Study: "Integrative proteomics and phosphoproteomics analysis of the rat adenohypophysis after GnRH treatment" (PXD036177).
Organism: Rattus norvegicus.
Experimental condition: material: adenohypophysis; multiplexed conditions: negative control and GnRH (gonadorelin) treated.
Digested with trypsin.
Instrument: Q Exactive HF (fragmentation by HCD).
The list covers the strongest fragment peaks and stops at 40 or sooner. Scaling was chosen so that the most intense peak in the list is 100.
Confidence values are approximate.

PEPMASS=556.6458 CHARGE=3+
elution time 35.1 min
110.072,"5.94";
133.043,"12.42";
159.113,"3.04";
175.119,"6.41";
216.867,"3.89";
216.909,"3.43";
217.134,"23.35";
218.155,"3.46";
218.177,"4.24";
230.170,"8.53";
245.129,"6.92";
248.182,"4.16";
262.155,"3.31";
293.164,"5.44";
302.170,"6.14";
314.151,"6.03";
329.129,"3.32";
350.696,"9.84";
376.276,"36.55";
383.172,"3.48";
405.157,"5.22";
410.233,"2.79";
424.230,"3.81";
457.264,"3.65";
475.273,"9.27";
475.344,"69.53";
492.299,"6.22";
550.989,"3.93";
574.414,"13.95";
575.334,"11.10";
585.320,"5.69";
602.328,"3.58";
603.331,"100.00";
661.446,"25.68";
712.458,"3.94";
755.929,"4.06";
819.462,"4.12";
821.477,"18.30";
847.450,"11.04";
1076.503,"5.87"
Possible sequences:
  [TMT6plex]-ASSQPFC[Carbamidomethyl]SVVK[TMT6plex] | 0.99
Modified residues: a TMT 6/10/11-plex tag on the N-terminus, carbamidomethylation on C7 and a TMT 6/10/11-plex tag on K11
Elemental formula: C68[13C]8H124N16[15N]2O21S
Precursor error: +2.2 ppm
Cleavages seen: 7 of 10
Observed mass: 1666.916 Da
Stretches of unproven order: A1-S3, P5-F6
Labelled peaks:
| m/z | ion |
|---|---|
| 603.331 | b4+ |
| 475.344 | y2+ |
| 376.276 | y1+ |
| 661.446 | y4+ |
| 217.134 | internal PF-CO |
| 821.477 | y5+ |
| 574.414 | y3+ |
| 133.043 | imm C(cam) |
| 575.334 | a4+ |
| 847.450 | b6+ |
| 475.273 | b3+ |
| 230.170 | whole tag |
| 245.129 | internal PF |
| 1076.503 | b8-H2O+ |
| 585.320 | b4-H2O+ |
| 405.157 | internal PFC[Carbamidomethyl] |
| 819.462 | a6+ |
| 457.264 | b3-H2O+ |